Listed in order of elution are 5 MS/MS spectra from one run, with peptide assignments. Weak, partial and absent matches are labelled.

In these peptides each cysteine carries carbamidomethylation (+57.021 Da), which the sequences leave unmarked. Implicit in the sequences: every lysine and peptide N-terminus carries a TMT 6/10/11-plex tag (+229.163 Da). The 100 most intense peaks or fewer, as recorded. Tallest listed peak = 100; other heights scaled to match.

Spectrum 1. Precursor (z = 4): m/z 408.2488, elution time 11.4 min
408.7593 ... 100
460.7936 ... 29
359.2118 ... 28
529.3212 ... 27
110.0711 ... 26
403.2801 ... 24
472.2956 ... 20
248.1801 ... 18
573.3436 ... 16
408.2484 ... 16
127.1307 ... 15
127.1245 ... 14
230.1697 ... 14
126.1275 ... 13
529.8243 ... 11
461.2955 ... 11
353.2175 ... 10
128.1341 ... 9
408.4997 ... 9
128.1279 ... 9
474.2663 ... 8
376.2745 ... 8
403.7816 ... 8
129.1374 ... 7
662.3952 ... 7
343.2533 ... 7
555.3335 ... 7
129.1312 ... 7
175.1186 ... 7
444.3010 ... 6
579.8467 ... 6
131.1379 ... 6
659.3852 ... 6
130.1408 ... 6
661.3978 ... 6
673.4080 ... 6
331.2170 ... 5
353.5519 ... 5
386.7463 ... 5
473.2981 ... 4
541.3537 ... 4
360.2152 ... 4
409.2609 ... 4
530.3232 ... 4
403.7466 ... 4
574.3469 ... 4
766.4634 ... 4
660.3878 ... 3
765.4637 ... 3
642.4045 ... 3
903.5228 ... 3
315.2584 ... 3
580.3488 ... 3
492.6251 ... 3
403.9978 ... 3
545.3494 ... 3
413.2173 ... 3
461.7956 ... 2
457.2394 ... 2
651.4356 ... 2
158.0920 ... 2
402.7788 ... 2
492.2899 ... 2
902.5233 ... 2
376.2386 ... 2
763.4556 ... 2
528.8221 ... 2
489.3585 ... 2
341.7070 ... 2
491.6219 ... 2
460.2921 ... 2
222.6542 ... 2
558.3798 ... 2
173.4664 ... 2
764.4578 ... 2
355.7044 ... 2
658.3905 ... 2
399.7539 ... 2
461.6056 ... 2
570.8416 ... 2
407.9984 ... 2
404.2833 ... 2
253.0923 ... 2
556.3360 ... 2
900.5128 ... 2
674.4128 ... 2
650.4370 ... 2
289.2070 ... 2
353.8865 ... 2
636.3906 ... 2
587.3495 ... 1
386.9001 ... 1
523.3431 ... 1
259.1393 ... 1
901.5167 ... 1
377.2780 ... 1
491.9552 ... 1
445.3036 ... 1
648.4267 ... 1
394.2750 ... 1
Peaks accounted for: no ion series assigned
Interpretation: none found

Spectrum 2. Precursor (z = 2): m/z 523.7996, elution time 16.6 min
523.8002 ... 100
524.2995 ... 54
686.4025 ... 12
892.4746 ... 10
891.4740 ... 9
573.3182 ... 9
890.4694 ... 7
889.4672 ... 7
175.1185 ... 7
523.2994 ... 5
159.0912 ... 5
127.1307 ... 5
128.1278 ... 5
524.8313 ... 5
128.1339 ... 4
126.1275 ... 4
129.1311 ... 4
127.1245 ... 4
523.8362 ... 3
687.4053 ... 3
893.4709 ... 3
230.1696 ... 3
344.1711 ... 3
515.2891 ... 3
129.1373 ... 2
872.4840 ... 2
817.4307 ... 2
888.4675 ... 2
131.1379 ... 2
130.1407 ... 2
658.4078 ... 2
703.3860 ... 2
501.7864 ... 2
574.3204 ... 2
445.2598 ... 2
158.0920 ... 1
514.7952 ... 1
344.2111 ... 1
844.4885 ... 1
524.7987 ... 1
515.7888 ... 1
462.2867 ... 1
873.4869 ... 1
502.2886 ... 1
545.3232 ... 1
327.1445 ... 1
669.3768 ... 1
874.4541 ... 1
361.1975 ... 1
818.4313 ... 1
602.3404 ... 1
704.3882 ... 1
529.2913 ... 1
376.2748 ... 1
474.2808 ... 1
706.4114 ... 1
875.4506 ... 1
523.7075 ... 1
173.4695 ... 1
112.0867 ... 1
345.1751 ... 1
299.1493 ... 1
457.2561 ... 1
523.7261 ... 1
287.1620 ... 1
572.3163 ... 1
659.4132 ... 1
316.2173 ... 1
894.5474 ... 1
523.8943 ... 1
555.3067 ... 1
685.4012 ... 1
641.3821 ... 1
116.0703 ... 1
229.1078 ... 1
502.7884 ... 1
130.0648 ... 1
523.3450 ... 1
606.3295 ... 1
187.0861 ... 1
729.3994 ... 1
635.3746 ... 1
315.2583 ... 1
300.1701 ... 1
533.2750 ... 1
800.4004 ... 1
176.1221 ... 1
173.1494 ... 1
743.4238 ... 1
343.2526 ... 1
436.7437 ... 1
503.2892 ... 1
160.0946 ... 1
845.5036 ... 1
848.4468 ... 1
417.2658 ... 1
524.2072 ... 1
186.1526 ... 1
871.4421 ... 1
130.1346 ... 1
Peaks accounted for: no ion series assigned
Interpretation: none found

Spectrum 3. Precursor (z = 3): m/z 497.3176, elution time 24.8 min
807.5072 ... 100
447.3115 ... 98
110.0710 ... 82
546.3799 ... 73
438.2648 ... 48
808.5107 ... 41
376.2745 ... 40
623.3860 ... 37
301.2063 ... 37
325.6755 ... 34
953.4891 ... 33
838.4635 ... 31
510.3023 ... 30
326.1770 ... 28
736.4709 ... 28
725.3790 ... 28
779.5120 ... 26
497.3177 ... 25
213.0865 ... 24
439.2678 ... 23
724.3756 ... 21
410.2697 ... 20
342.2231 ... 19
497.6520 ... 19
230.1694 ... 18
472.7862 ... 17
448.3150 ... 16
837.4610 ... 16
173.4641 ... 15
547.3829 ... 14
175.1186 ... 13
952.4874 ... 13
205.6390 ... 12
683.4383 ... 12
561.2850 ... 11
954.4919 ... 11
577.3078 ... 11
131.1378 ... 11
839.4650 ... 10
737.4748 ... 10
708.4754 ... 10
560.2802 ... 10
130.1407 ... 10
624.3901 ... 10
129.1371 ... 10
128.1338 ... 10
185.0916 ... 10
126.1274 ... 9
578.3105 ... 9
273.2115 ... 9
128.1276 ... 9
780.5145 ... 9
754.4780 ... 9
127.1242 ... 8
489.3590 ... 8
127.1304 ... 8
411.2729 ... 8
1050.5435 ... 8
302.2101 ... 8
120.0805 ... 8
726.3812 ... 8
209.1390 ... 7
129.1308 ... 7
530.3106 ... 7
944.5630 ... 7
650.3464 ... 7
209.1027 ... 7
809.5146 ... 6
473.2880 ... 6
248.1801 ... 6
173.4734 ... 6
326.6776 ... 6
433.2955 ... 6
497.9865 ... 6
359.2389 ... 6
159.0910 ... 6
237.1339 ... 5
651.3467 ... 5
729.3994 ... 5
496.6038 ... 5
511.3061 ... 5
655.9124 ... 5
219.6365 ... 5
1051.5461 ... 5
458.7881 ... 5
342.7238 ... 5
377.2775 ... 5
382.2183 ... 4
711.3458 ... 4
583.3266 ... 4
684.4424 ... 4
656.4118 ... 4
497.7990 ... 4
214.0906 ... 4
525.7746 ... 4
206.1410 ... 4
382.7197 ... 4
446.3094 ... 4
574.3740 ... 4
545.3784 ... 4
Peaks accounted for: no ion series assigned
Interpretation: no reliable match

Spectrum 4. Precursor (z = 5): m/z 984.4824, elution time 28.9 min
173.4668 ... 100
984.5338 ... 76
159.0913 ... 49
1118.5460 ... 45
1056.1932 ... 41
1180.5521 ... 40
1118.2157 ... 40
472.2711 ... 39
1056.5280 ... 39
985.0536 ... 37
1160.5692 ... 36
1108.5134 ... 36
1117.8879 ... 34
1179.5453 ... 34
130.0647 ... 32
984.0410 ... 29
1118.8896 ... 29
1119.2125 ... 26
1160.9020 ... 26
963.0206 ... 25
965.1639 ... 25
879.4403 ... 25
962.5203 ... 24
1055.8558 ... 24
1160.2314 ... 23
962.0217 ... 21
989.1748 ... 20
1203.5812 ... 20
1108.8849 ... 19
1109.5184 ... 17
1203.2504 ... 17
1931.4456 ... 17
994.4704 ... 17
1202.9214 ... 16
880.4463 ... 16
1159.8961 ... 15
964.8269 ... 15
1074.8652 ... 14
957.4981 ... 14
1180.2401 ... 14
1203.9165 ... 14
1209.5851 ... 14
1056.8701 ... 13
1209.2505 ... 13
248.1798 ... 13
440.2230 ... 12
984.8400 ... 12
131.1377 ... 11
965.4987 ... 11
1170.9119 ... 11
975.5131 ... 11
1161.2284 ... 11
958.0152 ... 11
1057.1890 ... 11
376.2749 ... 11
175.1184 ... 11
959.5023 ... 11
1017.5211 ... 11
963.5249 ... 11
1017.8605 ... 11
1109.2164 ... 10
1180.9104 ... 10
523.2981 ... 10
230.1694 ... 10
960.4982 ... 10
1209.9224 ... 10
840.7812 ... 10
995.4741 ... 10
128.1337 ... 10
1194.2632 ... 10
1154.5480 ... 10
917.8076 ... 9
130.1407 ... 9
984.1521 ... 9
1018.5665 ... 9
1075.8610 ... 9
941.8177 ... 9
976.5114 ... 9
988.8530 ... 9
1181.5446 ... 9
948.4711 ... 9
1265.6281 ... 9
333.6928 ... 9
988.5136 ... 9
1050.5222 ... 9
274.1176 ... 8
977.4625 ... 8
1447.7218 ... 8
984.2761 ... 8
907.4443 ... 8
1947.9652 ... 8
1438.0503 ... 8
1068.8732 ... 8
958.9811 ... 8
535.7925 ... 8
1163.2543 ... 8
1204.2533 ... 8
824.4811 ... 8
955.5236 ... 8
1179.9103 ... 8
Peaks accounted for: no ion series assigned
Interpretation: no confident match

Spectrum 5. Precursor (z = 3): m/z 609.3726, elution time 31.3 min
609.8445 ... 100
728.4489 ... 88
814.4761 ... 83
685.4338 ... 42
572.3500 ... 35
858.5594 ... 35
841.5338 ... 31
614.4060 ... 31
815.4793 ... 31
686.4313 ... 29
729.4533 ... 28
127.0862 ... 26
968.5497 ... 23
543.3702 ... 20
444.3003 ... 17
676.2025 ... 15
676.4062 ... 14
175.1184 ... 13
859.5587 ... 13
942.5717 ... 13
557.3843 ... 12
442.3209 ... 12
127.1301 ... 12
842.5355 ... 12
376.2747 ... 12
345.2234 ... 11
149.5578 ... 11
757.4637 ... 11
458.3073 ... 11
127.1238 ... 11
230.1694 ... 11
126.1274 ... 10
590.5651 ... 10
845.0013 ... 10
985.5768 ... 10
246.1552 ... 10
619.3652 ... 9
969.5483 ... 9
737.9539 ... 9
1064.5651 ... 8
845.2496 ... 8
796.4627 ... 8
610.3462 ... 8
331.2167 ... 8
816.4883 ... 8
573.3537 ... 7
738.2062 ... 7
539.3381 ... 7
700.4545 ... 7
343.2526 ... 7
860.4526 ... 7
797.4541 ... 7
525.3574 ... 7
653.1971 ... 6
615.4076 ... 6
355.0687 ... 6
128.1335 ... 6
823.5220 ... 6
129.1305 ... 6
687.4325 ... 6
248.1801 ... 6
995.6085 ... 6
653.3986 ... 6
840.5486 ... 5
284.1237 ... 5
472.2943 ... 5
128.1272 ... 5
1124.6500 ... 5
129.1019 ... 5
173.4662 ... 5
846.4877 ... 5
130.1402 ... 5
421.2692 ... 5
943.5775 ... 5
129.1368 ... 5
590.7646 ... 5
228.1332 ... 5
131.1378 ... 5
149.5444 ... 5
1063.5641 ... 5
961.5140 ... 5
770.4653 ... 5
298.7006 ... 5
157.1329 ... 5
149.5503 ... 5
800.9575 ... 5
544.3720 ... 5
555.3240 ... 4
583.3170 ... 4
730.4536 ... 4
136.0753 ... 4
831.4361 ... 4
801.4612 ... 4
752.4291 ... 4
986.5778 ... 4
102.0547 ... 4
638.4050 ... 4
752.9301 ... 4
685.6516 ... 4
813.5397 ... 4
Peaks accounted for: no ion series assigned
Interpretation: no peptide assigned

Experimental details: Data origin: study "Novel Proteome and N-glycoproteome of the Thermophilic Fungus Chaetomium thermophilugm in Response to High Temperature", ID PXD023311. Material from Thermochaetoides thermophila was analysed. Sample conditions: strain: CGMCC 3.17990; material: mycelium; medium: CCM medium; time: 3 days growth; temperature: 30, 50 and 55 °C mixed in one TMT set; fraction: 5. Cleavage enzyme: trypsin. Acquisition details: instrument Q Exactive Plus, fragmentation HCD.